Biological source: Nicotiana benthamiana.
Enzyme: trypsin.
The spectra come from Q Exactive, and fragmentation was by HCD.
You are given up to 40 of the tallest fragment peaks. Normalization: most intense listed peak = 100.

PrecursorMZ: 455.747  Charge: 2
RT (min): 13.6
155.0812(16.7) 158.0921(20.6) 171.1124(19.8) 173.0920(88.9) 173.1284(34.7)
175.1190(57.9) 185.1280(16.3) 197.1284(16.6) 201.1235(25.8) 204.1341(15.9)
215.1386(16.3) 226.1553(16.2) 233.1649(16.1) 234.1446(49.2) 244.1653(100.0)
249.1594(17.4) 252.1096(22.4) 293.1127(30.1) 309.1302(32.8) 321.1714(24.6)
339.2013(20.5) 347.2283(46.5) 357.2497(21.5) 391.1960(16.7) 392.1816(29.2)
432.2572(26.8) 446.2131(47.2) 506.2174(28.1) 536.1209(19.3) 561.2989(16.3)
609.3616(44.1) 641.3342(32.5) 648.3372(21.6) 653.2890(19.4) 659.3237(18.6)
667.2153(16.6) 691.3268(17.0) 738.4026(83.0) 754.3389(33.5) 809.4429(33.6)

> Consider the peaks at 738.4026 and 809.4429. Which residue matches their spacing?
Gap of 71.0403 observed, consistent with residue mass 71.0371 for alanine (A).

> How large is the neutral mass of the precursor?
The calculation (m/z − 1.00728) × 2 returns 909.479 Da.

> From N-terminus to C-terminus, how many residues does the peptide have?
The peptide has 8 residues.

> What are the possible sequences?
TAEYVISK
Conf.: 0.99

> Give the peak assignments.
{"234.1446": "y2+", "347.2283": "y3+", "609.3616": "y5+", "738.4026": "y6+", "809.4429": "y7+", "173.0920": "b2+", "215.1386": "y4-NH3++", "155.0812": "b2-H2O+", "392.1816": "int EYV"}

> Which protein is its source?
NADH dehydrogenase [ubiquinone] iron-sulfur protein 7, mitochondrial (LOC104235826, A0A1U7XLX7, Nicotiana sylvestris), residues 59 to 66 (not unique: other genes encoding it, 2).